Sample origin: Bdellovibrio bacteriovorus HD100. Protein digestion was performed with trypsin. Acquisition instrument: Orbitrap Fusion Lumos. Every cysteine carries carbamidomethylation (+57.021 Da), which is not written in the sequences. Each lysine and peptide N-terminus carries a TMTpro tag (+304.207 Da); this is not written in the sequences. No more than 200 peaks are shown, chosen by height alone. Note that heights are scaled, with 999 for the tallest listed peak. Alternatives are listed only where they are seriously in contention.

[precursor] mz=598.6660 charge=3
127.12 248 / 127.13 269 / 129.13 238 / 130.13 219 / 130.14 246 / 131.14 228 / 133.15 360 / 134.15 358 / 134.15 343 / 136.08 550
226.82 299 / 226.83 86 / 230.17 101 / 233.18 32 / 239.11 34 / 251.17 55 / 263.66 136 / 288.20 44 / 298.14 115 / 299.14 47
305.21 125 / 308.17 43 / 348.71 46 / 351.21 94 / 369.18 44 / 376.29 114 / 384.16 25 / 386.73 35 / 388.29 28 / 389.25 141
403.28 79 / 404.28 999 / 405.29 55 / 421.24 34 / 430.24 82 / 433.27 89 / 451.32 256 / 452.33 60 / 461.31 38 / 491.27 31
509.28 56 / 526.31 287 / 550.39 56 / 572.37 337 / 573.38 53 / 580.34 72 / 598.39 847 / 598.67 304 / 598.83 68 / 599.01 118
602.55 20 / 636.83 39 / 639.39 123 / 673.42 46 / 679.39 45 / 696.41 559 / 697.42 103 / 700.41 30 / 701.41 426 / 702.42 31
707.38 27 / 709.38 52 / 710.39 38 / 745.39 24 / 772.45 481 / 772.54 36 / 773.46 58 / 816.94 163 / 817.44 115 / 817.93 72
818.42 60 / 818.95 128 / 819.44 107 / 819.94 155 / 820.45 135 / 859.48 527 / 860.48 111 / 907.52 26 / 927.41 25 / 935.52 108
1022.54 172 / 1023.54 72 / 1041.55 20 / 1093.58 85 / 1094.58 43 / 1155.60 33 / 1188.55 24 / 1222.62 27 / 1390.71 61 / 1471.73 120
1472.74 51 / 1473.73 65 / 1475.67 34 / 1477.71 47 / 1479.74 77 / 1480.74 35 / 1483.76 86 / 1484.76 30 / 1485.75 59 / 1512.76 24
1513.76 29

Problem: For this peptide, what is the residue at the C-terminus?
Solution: Residue: arginine (R).

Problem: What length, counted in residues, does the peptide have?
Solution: 13 residues in total.

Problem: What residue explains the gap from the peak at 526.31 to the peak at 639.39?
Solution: The residue mass of leucine or isoleucine (L/I) is 113.08, which matches the gap of 113.08.

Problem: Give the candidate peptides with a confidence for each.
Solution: VPAEAYYGIHTLR
Confidence in the match: 0.99

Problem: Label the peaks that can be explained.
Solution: 127.12 is reporter | 127.13 is reporter | 129.13 is reporter | 130.13 is reporter | 130.14 is reporter | 131.14 is reporter | 133.15 is reporter | 134.15 is reporter | 134.15 is reporter | 136.08 is imm. Y | 239.11 is int(HT) | 263.66 is y4 2+ | 288.20 is y2 | 298.14 is int(PAE) | 299.14 is int(PAE) iso1 | 305.21 is intact tag | 308.17 is int(GIH) | 348.71 is y6 2+ | 369.18 is int(PAEA) | 376.29 is a1 | 384.16 is int(YYG) | 389.25 is y3 | 404.28 is b1 | 405.29 is b1 iso1 | 421.24 is y7-H2O 2+ | 430.24 is y7 2+ | 509.28 is y4-NH3 | 526.31 is y4 | 572.37 is b3 | 573.38 is b3 iso1 | 639.39 is y5 | 673.42 is a4 | 679.39 is y6-NH3 | 696.41 is y6 | 697.42 is y6 iso1 | 701.41 is b4 | 702.42 is b4 iso1 | 772.45 is b5 | 773.46 is b5 iso1 | 859.48 is y7 | 860.48 is y7 iso1 | 907.52 is a6 | 935.52 is b6 | 1022.54 is y8 | 1023.54 is y8 iso1 | 1093.58 is y9 | 1094.58 is y9 iso1 | 1155.60 is b8 | 1222.62 is y10 | 1390.71 is y12

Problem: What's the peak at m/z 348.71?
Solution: The signal at m/z 348.71 is annotated y6 2+: the last 6 residues (GIHTLR), charge 2+.

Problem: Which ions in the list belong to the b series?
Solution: b1, b3, b4, b5, b6 and b8.

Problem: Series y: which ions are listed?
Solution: y2, y3, y4, y5, y6, y7, y8, y9, y10 and y12.

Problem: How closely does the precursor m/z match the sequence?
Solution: Error -1.9 ppm vs. calculated m/z 598.6672.